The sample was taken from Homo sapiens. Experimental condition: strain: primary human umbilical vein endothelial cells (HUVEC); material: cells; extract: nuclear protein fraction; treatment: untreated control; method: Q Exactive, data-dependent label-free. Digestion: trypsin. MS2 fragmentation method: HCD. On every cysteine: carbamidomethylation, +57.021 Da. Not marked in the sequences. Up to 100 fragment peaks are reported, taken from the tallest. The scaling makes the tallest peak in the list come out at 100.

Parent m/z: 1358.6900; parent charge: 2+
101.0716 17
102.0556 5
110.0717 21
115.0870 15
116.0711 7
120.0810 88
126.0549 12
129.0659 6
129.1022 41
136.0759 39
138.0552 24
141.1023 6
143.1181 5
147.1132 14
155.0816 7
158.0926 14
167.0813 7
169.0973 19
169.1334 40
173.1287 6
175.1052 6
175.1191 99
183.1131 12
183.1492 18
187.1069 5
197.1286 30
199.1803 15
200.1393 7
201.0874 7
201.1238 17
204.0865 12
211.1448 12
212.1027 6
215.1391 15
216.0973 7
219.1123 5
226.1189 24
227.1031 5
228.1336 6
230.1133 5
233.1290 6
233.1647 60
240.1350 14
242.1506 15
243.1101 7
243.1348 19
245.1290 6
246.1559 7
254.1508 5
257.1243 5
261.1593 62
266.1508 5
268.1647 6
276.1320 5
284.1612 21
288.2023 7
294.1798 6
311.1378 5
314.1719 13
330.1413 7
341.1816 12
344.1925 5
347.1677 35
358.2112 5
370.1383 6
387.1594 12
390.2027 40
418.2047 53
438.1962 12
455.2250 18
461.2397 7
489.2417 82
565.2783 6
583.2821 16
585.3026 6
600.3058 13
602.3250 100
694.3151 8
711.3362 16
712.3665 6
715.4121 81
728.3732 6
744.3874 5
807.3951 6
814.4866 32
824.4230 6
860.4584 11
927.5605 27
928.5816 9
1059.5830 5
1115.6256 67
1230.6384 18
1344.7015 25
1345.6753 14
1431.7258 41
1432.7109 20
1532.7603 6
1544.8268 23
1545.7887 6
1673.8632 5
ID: FLEAPVSGNQQ[Deamidated]LSNDGMLVILAAGDR
Estimated probability: 0.45
Other possibilities: FLEAPVSGNQQLSNDGMLVILAAGDR selected as M+1, probability 0.20; FLEAPVSGNQQLSN[Deamidated]DGMLVILAAGDR, probability 0.15; FLEAPVSGN[Deamidated]QQLSNDGMLVILAAGDR, probability 0.10
Species: Homo sapiens
Peak labels (first sequence): 101.0716 is Imm-Q | 102.0556 is Imm-E | 120.0810 is Imm-F | 129.0659 is int(AG) | 141.1023 is int(AP-CO) | 158.0926 is y1-NH3 | 169.0973 is int(AP) | 169.1334 is int(PV-CO) | 173.1287 is int(LS-CO) | 175.1191 is y1 | 183.1131 is int(LS-H2O) | 187.1069 is int(VS) | 197.1286 is int(PV) | 201.0874 is int(EA) | 201.1238 is int(LS) | 215.1391 is int(LE-CO) | 233.1647 is a2 | 243.1101 is int(NQ) | 243.1348 is int(LE) | 261.1593 is b2 | 266.1508 is int(PVS-H2O) | 268.1647 is int(APV) | 284.1612 is int(PVS) | 314.1719 is int(LEA) | 330.1413 is y3-NH3 | 341.1816 is int(PVSG) | 347.1677 is y3 | 387.1594 is int(SGNQ) | 390.2027 is b3 | 418.2047 is y4 | 455.2250 is int(PVSGN) | 461.2397 is b4 | 489.2417 is y5 | 583.2821 is int(PVSGNQ) | 585.3026 is y6-NH3 | 602.3250 is y6 | 715.4121 is y7 | 744.3874 is b7 | 814.4866 is y8 | 927.5605 is y9 | 1115.6256 is y11 | 1230.6384 is y12 | 1344.7015 is y13 | 1431.7258 is y14 | 1544.8268 is y15 | 1673.8632 is y16